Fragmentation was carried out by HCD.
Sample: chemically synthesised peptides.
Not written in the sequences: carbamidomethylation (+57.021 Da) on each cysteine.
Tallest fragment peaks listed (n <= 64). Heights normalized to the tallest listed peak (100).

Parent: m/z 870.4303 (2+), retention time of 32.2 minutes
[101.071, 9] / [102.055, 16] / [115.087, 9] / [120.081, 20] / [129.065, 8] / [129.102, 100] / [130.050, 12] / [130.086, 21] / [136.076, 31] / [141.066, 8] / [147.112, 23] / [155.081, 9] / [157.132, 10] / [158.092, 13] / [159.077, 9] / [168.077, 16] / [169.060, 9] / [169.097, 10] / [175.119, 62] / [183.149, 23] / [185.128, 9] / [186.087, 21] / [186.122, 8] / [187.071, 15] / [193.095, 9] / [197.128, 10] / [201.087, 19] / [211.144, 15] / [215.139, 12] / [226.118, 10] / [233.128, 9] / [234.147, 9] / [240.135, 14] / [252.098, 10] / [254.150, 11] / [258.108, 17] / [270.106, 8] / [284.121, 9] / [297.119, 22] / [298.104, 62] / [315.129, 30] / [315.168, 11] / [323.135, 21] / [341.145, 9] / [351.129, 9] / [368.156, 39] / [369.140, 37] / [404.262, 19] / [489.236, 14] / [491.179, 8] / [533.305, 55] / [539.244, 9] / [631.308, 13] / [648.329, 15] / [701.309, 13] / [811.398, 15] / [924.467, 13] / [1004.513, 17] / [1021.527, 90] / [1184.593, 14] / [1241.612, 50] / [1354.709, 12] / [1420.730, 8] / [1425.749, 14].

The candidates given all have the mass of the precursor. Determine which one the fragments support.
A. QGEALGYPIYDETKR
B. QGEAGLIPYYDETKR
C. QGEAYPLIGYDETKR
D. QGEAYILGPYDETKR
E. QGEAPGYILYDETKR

Selected: A, QGEALGYPIYDETKR. b and y ions matched: 13 for A, 10 for B, 9 for C, 9 for D and 10 for E.

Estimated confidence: 0.99
Peak annotations:
175.119,y1
404.262,y3
533.305,y4
648.329,y5
811.398,y6
924.467,y7
1021.527,y8
1184.593,y9
1241.612,y10
1354.709,y11
1425.749,y12
186.087,b2
315.129,b3
631.308,y5-17
1004.513,y8-17
168.077,b2-18
169.060,b2-17
297.119,b3-18
298.104,b3-17
368.156,b4-18
369.140,b4-17
539.244,b6-17
101.071,a1
158.092,a2
157.132,AL-28 internal
159.077,GE-28 internal
183.149,PI-28 internal
185.128,AL internal
187.071,GE internal
201.087,EA internal
211.144,PI internal
258.108,GEA internal
489.236,PIYD internal
102.055,immonium E
136.076,immonium Y